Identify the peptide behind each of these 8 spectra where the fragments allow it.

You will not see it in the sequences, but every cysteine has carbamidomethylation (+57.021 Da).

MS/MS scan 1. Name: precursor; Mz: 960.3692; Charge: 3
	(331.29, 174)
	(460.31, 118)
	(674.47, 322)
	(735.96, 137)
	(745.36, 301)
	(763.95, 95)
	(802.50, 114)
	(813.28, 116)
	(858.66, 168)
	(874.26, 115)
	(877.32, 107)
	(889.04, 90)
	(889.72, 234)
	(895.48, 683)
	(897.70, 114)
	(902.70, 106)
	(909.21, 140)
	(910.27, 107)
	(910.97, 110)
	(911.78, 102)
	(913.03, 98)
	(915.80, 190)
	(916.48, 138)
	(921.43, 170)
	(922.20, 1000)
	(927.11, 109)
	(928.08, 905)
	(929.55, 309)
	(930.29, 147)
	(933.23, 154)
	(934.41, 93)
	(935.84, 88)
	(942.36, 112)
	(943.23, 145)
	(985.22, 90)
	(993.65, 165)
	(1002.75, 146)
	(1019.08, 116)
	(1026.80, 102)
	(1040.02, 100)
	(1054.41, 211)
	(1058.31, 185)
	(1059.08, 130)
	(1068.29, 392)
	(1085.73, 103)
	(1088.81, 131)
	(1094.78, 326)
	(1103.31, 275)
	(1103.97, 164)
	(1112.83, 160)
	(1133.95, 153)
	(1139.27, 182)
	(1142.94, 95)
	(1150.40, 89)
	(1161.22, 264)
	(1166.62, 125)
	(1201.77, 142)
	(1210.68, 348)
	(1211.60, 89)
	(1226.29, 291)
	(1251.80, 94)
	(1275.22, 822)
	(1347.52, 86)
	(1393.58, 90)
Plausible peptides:
- VSSS(ph)NSAAHDSS(ph)DDDWEALADVEPSK (0.10)
- VSSS(ph)NSAAHDS(ph)SDDDWEALADVEPSK (0.10)
- VS(ph)SSNSAAHDSS(ph)DDDWEALADVEPSK (0.10)
- VS(ph)SSNSAAHDS(ph)SDDDWEALADVEPSK (0.10)
- none of these (0.60)
These differ only in where the modification sits.
Observed mass: 2878.086 Da
Assignments under the best match:
331.29 y3
460.31 y4
674.47 y6
745.36 y7
858.66 y8
921.43 b9
922.20 y16++
927.11 b17-H3PO4++
928.08 prec-H3PO4+++
929.55 y9
1019.08 b19-H3PO4++
1054.41 b20-H3PO4++
1068.29 b19++
1103.31 b20++
1161.22 b21++
1210.68 b22++
1226.29 b23-H3PO4++
1275.22 b23++

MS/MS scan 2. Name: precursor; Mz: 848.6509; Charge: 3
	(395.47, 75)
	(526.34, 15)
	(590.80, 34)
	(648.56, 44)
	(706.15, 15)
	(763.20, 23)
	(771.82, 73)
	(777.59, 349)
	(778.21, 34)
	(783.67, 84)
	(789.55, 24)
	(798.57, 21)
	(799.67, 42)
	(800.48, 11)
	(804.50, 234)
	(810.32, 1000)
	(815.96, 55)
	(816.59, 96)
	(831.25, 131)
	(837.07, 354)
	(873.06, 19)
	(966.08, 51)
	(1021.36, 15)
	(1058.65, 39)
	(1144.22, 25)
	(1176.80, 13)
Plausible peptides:
- EQGNGQGES(ph)S(ph)DDEFDSRGGTRR (0.90)
Elemental formula: C91H144N34O48P2
Bonds covered: 5 of 21
Observed mass: 2542.931 Da
Assignments:
395.47 y7++
590.80 y10++
648.56 y11++
763.20 y20+++
771.82 b14-H3PO4++
966.08 y16++
1144.22 y20++

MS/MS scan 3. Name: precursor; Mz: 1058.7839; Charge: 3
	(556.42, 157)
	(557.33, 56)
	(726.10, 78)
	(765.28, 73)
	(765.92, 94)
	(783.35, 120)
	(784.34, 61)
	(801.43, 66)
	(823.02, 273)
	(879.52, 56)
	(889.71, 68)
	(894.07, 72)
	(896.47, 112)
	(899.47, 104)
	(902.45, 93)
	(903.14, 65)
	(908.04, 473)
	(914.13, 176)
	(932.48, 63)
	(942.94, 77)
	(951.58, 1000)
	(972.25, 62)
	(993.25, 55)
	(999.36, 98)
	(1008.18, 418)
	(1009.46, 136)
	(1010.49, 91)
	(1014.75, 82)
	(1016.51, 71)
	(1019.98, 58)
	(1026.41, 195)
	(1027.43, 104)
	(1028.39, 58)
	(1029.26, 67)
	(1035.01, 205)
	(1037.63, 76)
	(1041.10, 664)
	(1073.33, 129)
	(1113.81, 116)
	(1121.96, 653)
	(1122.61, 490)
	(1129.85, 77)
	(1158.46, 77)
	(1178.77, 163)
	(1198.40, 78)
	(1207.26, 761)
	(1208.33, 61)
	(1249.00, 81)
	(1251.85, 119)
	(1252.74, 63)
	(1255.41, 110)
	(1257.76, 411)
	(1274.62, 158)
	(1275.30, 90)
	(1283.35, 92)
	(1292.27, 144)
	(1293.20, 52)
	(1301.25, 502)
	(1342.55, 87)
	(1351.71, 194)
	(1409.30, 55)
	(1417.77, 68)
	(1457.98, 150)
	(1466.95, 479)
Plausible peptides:
- EIDDTSTGIIDISGLNY(ph)ESDDHNTNNNK (0.40)
- EIDDTSTGIIDISGLNYES(ph)DDHNTNNNK (0.30)
- EIDDTSTGIIDISGLNYESDDHNT(ph)NNNK (0.25)
These differ only in where the modification sits.
Observed mass: 3173.330 Da
Assignments under the best match:
765.92 b15++ or y12++
801.43 b8-H2O
823.02 b16++ or y13++
879.52 y14++
908.04 y15++
932.48 b9
951.58 y16++
1008.18 y17++
1121.96 y19++
1158.46 y10
1178.77 y20++
1207.26 y21++
1257.76 y22++
1301.25 y23++
1342.55 b13-H2O or y24-H2O++
1351.71 y24++
1409.30 y25++
1417.77 b14
1466.95 y26++

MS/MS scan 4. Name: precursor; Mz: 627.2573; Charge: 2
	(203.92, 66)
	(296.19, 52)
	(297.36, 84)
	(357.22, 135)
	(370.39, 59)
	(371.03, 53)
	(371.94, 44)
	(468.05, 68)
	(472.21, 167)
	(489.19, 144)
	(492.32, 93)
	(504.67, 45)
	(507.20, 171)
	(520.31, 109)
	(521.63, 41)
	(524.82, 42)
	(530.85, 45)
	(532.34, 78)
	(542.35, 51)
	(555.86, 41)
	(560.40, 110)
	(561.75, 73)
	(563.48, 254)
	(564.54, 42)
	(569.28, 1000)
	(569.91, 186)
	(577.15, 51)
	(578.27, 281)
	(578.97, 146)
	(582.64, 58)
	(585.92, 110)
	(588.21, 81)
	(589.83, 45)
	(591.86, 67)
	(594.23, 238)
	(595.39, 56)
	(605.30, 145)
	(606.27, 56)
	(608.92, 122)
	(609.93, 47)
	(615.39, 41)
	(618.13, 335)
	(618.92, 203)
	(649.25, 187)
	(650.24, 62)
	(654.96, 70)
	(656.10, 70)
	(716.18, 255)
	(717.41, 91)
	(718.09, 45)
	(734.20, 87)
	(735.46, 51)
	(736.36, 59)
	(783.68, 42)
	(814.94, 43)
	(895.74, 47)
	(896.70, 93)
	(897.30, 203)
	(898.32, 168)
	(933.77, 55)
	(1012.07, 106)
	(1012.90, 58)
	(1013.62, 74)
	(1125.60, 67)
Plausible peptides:
- AGLDYESS(ph)FGK (0.85)
- AGLDYES(ph)SFGK (0.15)
These differ only in where the modification sits.
Elemental formula: C52H77N12O22P
Bonds covered: 6 of 10
Observed mass: 1252.500 Da
Assignments under the best match:
357.22 b4
507.20 y5-H3PO4
520.31 b5
563.48 y9++
578.27 prec-H3PO4++
588.21 y5-NH3
591.86 y10++
605.30 y5
606.27 y5 13C
618.13 prec-H2O++
649.25 b6
650.24 b6 13C
716.18 y6-H2O
734.20 y6
736.36 b7
897.30 y7
1125.60 y9

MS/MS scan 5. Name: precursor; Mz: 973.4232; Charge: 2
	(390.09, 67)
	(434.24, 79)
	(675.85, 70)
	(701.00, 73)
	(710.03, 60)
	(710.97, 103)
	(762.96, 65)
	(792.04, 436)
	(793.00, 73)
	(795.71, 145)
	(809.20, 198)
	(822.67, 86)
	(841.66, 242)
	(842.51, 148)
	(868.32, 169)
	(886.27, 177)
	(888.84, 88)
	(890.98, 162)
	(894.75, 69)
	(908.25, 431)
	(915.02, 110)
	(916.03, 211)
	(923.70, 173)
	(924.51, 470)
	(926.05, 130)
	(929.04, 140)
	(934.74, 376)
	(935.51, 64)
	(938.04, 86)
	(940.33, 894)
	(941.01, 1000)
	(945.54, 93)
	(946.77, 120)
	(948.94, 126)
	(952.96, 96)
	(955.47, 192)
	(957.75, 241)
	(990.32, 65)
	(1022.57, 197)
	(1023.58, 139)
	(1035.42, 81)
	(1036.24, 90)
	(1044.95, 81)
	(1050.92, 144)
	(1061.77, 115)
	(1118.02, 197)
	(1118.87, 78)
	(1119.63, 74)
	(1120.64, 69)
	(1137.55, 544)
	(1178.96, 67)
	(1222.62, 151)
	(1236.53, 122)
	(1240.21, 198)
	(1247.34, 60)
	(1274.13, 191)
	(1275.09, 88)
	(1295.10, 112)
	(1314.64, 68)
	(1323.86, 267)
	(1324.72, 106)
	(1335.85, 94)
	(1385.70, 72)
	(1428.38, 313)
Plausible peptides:
- (pyro)-QVS(ph)FQGVNVENYQQSR (0.99)
Elemental formula: C80H121N24O31P
Bonds covered: 6 of 15
Protein match: PGG domain-containing protein (At2g31820, A0A178VYC8)
Taxon: Arabidopsis thaliana
Observed mass: 1944.832 Da
Assignments:
390.09 y3
795.71 y6
809.20 b7
1022.57 b9
1137.55 y9
1236.53 y10
1428.38 b12

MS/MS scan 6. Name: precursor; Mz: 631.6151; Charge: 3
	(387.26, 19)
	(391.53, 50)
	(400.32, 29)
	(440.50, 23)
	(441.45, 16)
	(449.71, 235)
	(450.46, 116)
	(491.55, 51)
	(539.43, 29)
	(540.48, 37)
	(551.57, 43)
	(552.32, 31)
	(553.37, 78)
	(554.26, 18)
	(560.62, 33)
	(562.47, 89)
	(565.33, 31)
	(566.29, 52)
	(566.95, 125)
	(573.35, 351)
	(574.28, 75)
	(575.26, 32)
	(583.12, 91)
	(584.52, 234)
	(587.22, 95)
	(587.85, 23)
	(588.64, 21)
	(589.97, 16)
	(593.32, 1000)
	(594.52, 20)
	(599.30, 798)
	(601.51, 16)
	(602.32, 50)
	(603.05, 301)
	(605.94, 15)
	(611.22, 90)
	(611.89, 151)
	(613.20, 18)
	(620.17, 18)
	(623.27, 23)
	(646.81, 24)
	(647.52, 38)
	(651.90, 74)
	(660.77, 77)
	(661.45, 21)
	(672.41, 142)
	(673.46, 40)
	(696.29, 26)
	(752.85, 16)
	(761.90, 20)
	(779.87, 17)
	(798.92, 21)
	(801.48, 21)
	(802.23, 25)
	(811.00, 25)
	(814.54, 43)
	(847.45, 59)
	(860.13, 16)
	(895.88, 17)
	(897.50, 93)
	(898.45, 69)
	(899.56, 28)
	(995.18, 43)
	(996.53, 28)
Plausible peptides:
- FRNTS(ph)QT(ph)PEVGELVR (0.50)
- FRNT(ph)SQT(ph)PEVGELVR (0.45)
These differ only in where the modification sits.
Observed mass: 1891.823 Da
Assignments under the best match:
540.48 y9++
562.47 b9-H3PO4++
573.35 y5
574.28 y5 13C
599.30 prec-H3PO4+++
611.22 b9++
660.77 b10++
672.41 y6
673.46 y6 13C
801.48 y7
897.50 b7-H3PO4

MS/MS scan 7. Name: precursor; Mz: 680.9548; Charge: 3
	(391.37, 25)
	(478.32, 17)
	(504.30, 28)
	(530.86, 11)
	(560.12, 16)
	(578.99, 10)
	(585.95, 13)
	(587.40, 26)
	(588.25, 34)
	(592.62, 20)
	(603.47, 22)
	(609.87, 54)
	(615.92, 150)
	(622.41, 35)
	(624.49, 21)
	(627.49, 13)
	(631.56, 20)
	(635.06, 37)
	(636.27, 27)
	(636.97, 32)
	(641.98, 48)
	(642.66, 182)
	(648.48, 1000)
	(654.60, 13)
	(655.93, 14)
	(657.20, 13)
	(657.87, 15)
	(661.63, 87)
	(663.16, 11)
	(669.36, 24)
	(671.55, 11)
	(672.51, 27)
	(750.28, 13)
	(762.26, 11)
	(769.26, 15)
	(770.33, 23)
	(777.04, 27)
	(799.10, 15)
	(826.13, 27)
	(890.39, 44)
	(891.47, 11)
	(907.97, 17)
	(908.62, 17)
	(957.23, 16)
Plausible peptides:
- KSNDDDSKS(ph)TIS(ph)VLSER (0.75)
- KSNDDDSKST(ph)IS(ph)VLSER (0.15)
- KSNDDDS(ph)KSTIS(ph)VLSER (0.05)
These differ only in where the modification sits.
Observed mass: 2039.843 Da
Assignments under the best match:
504.30 y4
587.40 b11-H3PO4++
635.06 y11-H3PO4++
648.48 prec-H3PO4+++
672.51 y6-H3PO4
770.33 y6
777.04 b14-H3PO4++
890.39 b8
891.47 b8 13C

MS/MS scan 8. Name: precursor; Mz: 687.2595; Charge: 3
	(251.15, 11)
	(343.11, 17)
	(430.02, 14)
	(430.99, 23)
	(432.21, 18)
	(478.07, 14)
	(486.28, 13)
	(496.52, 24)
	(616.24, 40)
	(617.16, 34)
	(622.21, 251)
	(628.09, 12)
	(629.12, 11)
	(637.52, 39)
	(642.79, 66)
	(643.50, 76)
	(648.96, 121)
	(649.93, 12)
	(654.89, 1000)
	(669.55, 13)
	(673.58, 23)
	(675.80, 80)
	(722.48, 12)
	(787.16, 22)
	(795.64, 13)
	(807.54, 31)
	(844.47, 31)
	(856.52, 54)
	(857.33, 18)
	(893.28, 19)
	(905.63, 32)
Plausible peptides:
- IHGHGDSSSLS(ph)DS(ph)DDDKK (0.20)
- IHGHGDS(ph)SSLSDS(ph)DDDKK (0.10)
- IHGHGDSS(ph)SLSDS(ph)DDDKK (0.10)
- IHGHGDS(ph)SSLS(ph)DSDDDKK (0.10)
- none of these (0.50)
These differ only in where the modification sits.
Observed mass: 2058.757 Da
Assignments under the best match:
496.52 b10++
637.52 b12++
654.89 prec-H3PO4+++
673.58 y12-H3PO4++
844.47 b16-H3PO4++
856.52 y16-H3PO4++
905.63 y16++

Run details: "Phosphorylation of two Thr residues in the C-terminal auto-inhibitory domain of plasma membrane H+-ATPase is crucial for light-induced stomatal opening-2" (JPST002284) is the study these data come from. Species: Arabidopsis thaliana. Guard cell protoplasts, TCA precipitation, urea lysis, reduction/alkylation, Lys-C/trypsin digestion, HAMMOC titania phosphopeptide enrichment, nanoLC C18 (80 min gradient), LTQ-Orbitrap DDA. Digest: trypsin. Mass spectrometer: LTQ Orbitrap. Fragment tolerance: 0.5 m/z.